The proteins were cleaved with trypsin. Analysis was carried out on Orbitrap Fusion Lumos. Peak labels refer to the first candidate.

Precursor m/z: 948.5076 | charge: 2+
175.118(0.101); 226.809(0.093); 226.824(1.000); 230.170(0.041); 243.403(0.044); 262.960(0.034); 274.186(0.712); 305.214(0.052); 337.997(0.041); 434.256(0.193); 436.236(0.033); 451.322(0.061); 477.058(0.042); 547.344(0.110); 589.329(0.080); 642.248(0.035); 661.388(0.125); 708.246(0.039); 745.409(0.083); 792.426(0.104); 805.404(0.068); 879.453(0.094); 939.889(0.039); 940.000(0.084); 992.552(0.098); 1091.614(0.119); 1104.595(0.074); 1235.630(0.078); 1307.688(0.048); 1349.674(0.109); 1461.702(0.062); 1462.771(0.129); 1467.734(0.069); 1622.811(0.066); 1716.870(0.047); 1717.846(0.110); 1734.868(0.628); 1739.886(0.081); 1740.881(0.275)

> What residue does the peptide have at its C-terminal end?
Arginine (R)

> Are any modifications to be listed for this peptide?
Yes. Modification list: a TMTpro tag on the N-terminus.

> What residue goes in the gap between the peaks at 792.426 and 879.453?
Taking the difference yields 87.027, in agreement with serine (S), residue mass 87.032.

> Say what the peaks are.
{"y1+": 175.118, "y2+": 274.186, "y5+": 589.329, "y7+": 805.404, "y10+": 1104.595, "y11+": 1235.630, "y12+": 1349.674, "y13+": 1462.771, "b1+": 434.256, "b2+": 547.344, "b3+": 661.388, "b4+": 792.426, "b5+": 879.453, "b6+": 992.552, "b7+": 1091.614, "b9+": 1307.688, "b12+": 1622.811, "precursor-NH3++": 940.000, "whole tag": 305.214}

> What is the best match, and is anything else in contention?
(+304.21)-ELNMSLVSEVTDVR
Certainty: 0.99